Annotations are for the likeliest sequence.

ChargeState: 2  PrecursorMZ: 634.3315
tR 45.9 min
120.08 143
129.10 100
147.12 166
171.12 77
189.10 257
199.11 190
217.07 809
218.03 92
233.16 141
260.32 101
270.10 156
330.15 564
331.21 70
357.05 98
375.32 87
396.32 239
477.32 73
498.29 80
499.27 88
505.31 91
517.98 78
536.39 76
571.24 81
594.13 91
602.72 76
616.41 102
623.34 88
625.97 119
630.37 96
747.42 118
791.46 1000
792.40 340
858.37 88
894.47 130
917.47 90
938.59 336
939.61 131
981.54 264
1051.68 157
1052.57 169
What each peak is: 147.12 y1; 536.39 y4; 623.34 y5; 791.46 y7; 396.32 y7^2; 938.59 y8; 1051.68 y9; 217.07 b2; 330.15 b3; 477.32 b4; 129.10 y1-H2O; 199.11 b2-H2O; 189.10 a2; 120.08 Imm-F; 792.40 y7 isotope; 939.61 y8 isotope
Top hit: SELFPASIEFK
Confidence: high
Monoisotopic mass: 1266.6496 Da; Error: -0.9 ppm; Matched intensity: 64%; Protein match: Diacylglycerol kinase catalytic region (Ccel_3476, B8I2A1); Residues: 273-283; Measured neutral mass: 1266.648 Da

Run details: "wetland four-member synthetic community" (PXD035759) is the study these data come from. Cell pellets lysed in SDS/DTT buffer at 60 °C, TCA/acetone precipitation, filter-aided sample preparation with Trypsin/LysC digestion; 2D-LC-MS/MS, label-free, on an Orbitrap instrument. The sample: organism: Ruminiclostridium cellulolyticum + Desulfovibrio vulgaris + Methanospirillum hungatei + Methanosaeta concilii; strain: H10 + Hildenborough + JF-1 + GP6; material: cells (quad-culture cell pellet); medium: modified VM medium with 10 g/L cellulose. The protease used was trypsin. MS instrument: LTQ Orbitrap Elite | fragmentation: HCD. Fragments were measured at unit resolution, so match them within 0.5 m/z.